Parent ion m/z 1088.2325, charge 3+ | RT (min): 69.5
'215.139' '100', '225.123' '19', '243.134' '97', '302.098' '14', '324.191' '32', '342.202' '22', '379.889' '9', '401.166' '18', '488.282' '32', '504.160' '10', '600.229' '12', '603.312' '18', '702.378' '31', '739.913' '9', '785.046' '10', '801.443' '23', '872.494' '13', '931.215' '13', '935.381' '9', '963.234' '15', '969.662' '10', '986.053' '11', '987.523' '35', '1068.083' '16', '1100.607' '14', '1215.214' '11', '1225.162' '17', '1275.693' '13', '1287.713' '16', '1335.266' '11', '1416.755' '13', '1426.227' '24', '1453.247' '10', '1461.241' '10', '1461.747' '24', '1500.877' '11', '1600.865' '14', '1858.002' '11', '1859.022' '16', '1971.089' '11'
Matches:
1) ELVADDATNTVYISGIGKESVIWVVDGGNIK | highly likely
Modifications: none | Elemental formula: C145H232N36O49 | Theoretical neutral mass: 3261.6769 Da | Bonds covered: 11 of 30 | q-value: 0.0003 | Precursor neutral mass: 3261.676 Da
Explained peaks: a2 (215.139), b2-H2O (225.123), b2 (243.134), ADD internal (302.098), b3-H2O (324.191), b3 (342.202), VADD internal (401.166), y5 (488.282), y6 (603.312), y7 (702.378), y8 (801.443), y19^2 (986.053), y9 (987.523), y10 (1100.607), y28^2 (1461.241), y28^2 isotope (1461.747), y15 (1600.865), y18 (1858.002), y19 (1971.089)

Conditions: This sample is of Escherichia coli origin. Sample conditions: material: Fanconi anaemia monoubiquitin ligase complex; extract: SCX fractionation; fraction: SCX 25 to 28. Protease used: trypsin. The instrument used was Q Exactive.